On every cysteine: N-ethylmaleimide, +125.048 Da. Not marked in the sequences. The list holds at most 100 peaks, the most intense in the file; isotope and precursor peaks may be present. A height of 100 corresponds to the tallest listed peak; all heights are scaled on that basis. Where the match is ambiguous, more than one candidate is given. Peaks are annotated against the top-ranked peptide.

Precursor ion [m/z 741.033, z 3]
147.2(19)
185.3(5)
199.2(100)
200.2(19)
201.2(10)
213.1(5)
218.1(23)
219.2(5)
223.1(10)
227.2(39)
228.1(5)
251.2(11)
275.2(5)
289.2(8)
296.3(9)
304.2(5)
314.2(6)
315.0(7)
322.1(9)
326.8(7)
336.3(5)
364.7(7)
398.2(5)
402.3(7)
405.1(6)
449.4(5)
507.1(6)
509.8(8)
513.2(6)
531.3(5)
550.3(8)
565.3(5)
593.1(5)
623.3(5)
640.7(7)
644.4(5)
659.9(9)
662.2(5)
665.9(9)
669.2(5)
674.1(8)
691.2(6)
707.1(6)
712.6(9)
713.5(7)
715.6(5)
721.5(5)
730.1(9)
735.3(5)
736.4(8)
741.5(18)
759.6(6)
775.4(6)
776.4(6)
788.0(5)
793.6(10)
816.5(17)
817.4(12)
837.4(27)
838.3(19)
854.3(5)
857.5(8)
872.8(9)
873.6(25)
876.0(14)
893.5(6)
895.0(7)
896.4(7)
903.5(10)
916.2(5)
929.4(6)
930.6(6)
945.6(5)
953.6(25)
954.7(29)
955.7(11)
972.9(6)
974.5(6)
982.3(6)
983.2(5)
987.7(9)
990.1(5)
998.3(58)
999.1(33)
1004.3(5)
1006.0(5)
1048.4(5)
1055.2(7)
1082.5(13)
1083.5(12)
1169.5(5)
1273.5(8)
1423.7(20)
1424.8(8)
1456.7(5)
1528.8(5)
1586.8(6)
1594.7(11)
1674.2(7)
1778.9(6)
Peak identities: 199.2 a2, 998.3 y17^2+, 227.2 b2, 954.7 y16^2+, 837.4 y14^2+, 953.6 y9, 218.1 y2, 1423.7 y12, 147.2 y1, 816.5 y8, 1082.5 y10, 712.6 y12^2+, 665.9 y17^3+, 296.3 b3-H2O, 872.8 y15^2+, 1424.8 y12 isotope, 289.2 y3, 402.3 y4, 1586.8 y13, 314.2 b3, 644.4 y6, 531.3 y5
Possible identities:
1) LLSYASYCIEHGDLELAAK [almost certain, 99%]
Mods: only the fixed ones
Formula: C100H153N23O32S
Calculated monoisotopic mass: 2220.0773 Da
Intensity explained: 42%
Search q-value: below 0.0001
Measured neutral mass: 2220.077 Da
Stretches of unproven order: C8-I9, G12-D13

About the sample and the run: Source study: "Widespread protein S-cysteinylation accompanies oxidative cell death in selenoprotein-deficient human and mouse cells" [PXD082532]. The study's record names Homo sapiens and Mus musculus. Experimental condition: extract: in-gel tryptic digest. Digest: trypsin. The instrument was Orbitrap Fusion Lumos, and the fragmentation method was HCD. The fragment scans are low resolution (about ±0.5 m/z).